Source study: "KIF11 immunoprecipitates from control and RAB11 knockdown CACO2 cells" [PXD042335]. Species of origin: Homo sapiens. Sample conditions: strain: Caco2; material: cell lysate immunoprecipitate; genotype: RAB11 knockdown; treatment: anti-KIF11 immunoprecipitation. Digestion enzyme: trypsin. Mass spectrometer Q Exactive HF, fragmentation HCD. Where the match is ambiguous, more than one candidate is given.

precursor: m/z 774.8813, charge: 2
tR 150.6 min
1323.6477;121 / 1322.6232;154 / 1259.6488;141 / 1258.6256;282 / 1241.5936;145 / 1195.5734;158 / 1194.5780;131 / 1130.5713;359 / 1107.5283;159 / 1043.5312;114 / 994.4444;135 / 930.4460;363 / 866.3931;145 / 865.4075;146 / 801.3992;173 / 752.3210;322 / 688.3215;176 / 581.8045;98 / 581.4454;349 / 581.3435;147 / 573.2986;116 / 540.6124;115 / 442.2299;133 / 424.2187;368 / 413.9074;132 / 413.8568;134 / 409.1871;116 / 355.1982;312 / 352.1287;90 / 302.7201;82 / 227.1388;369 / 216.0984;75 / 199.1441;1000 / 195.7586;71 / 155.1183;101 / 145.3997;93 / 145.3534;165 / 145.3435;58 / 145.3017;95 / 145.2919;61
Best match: (+26)-TVQSLEIDLDSM(ox)R
Conf.: 85%
Calculated mass: 1547.7501 Da
Error: -1.3 ppm
Share of listed intensity explained: 66%
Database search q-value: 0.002
Organism: Homo sapiens
Neutral mass: 1547.748 Da
Stretches of unproven order: T1-V2, D8-D10, S11-R13
Annotation:
199.1441,a2
216.0984,internal QS
227.1388,b2
355.1982,b3
409.1871,y3
424.2187,b4-H2O
442.2299,b4
573.2986,y5-CH4SO
688.3215,y6-CH4SO
752.3210,y6
865.4075,y7
930.4460,y8-CH4SO
994.4444,y8
1043.5312,y9-CH4SO
1107.5283,y9
1130.5713,y10-CH4SO
1194.5780,y10
1195.5734,y10 isotope
1258.6256,y11-CH4SO
1322.6232,y11